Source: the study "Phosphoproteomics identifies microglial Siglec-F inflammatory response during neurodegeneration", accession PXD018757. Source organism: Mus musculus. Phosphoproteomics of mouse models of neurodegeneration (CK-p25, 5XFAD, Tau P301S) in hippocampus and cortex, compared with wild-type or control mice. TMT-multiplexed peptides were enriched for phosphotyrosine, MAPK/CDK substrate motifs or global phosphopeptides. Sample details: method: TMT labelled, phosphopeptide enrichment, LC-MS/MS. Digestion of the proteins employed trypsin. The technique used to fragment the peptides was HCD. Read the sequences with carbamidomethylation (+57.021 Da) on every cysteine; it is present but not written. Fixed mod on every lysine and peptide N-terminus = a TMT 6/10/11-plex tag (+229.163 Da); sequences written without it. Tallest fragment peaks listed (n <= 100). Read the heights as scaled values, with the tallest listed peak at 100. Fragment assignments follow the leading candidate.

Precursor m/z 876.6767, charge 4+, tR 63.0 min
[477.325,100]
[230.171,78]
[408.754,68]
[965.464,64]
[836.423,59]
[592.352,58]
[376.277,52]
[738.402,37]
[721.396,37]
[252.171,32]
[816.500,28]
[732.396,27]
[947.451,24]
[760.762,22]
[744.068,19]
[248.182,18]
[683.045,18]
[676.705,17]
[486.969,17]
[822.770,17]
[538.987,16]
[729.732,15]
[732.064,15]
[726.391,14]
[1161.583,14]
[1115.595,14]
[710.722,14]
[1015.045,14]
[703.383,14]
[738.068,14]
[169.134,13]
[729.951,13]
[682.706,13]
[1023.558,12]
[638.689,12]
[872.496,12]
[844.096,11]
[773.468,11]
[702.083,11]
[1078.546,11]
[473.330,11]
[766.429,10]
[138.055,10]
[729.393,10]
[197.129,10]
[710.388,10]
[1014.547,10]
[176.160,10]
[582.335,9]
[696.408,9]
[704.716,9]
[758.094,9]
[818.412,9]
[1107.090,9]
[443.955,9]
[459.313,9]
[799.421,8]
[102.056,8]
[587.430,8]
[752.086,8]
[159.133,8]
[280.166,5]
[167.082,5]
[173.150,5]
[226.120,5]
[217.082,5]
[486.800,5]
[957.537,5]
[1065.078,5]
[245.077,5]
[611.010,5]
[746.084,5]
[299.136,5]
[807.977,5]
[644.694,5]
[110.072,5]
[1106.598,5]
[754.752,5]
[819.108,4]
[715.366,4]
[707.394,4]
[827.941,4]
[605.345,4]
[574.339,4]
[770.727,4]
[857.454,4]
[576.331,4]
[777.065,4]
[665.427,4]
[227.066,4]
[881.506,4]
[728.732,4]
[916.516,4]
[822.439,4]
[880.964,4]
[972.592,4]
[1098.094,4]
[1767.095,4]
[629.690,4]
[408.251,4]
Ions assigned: 376.277: y1 +K, 477.325: y2 +T, 592.352: y3 +D, 721.396: y4 +E, 836.423: y5 +D, 965.464: y6 +E, 1078.546: y7 +I, 587.430: b1 +K, 816.500: b3 +ND, 408.754: b3++, 972.592: b5 +GV, 486.800: b5++, 665.427: b6++ +K, 443.955: b6+++, 729.951: b7++ +E, 486.969: b7+++, 773.468: b8++ +S, 715.366: b13+++, 459.313: y2-H2O, 574.339: y3-H2O, 703.383: y4-H2O, 818.412: y5-H2O, 947.451: y6-H2O, 1161.583: y8-H3PO4, 807.977: b9-H3PO4++, 872.496: b10-H3PO4++, 1023.558: b13-H3PO4++, 217.082: int. ES, 227.066: int. ED-H2O, 245.077: int. ED, 102.056: immonium E, 230.171: cleaved tag
Ranked matches:
  KNDGVKESS[Phospho]ESTNTT[Phospho]IEDEDTK (prob. 0.60)
  KNDGVKESS[Phospho]ESTNT[Phospho]TIEDEDTK (prob. 0.10)
  KNDGVKESSES[Phospho]TNTT[Phospho]IEDEDTK (prob. 0.05)
  KNDGVKESSEST[Phospho]NTT[Phospho]IEDEDTK (prob. 0.05)
The fragments leave the site open.